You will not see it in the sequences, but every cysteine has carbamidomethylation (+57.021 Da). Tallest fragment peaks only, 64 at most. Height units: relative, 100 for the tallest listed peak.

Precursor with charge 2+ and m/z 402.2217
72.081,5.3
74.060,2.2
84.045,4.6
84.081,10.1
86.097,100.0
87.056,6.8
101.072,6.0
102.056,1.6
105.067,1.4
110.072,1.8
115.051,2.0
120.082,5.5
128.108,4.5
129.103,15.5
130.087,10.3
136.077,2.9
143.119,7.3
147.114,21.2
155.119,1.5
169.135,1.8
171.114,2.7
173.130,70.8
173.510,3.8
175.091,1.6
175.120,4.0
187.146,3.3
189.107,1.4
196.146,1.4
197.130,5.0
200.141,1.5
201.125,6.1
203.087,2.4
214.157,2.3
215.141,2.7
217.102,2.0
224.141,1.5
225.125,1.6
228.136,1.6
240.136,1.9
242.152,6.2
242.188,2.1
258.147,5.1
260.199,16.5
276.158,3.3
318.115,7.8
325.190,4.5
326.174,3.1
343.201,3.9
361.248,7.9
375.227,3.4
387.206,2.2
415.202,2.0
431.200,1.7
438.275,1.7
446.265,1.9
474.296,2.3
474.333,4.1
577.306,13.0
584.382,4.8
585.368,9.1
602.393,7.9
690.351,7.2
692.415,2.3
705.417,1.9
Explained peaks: 147.114 is y1 +K, 260.199 is y2 +I, 129.103 is y1-H2O, 130.087 is y1-NH3, 242.188 is y2-H2O, 84.081 is imm(K-NH3), 86.097 is imm(L/I)
Best match: SPMDIIK (moderate)

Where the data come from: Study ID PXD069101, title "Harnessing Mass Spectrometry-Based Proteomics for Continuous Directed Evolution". Taxon: Saccharomyces cerevisiae. Sample conditions: method: nano C18 LC, Orbitrap Fusion DDA, label-free. The proteins had been digested by trypsin. Ion dissociation was performed by HCD.